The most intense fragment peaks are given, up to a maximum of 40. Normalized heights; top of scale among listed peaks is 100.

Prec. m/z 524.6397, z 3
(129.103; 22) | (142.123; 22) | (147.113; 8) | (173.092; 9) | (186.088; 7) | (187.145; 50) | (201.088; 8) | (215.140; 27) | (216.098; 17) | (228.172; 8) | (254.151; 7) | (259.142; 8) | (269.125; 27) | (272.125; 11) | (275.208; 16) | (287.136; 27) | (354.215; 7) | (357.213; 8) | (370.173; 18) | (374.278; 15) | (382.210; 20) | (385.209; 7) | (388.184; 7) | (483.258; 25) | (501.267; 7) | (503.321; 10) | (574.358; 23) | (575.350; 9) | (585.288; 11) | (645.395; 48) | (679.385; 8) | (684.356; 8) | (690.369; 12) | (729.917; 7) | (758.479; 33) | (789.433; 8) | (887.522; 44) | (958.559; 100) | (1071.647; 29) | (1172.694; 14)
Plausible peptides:
* ITGGATIAEIAAEVKK | secure
Monoisotopic mass: 1570.8930 Da
Explained intensity: 82%
Protein: protein disulfide-isomerase (FUG_LOCUS122192, A0A2H3HTR9)
Location: 277-292
Species: Gibberella zeae
Precursor neutral mass: 1570.897 Da
Fragment ions: y1 = 147.11, y2 = 275.21, y3 = 374.28, y4 = 503.32, y5 = 574.36, y6 = 645.40, y7 = 758.48, y8 = 887.52, y9 = 958.56, y10 = 1071.65, y11 = 1172.69, y14(2+) = 679.39, y15(2+) = 729.92, b2 = 215.14, b6 = 501.27, y1-H2O = 129.10, b3-H2O = 254.15, b5-H2O = 382.21, b6-H2O = 483.26, a2 = 187.15, internal AT = 173.09, internal GGA = 186.09, internal AE = 201.09, internal TGG = 216.10, internal VK = 228.17, internal AAE = 272.13, internal TGGA = 287.14, internal EVK = 357.21, internal AEIA = 385.21

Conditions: The sample derives from Fusarium graminearum. Experimental condition: extract: stress granule-enriched fraction. Peptides were generated by digestion with trypsin. Data acquired on Q Exactive.